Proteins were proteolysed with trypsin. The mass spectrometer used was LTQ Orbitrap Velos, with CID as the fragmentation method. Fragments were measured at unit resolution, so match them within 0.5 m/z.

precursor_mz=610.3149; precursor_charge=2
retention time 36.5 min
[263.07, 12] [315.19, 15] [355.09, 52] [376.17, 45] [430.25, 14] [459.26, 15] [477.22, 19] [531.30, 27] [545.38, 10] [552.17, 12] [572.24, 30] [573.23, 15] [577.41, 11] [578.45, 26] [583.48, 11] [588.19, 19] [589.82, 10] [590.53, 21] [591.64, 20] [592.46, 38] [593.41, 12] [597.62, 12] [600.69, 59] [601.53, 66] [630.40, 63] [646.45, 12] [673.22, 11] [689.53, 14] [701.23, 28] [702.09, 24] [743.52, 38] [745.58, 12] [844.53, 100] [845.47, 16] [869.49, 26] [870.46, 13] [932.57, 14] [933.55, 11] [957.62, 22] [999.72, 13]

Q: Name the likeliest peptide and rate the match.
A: M[Oxidation]DITIVTDPAK, 98%

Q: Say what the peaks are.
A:
- 263.07: b2
- 315.19: y3
- 376.17: b3
- 430.25: y4
- 459.26: b4-H2O
- 477.22: b4
- 531.30: y5
- 572.24: b5-H2O
- 573.23: b5-H2O isotope
- 601.53: prec-H2O(2+)
- 630.40: y6
- 689.53: b6
- 743.52: y7
- 844.53: y8
- 845.47: y8 isotope
- 957.62: y9

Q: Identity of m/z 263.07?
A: m/z 263.07 is assigned as b2, that is, the first 2 residues (MD), charge 1+.

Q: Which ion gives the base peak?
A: That peak, m/z 844.53, is y8: the last 8 residues (TIVTDPAK), charge 1+.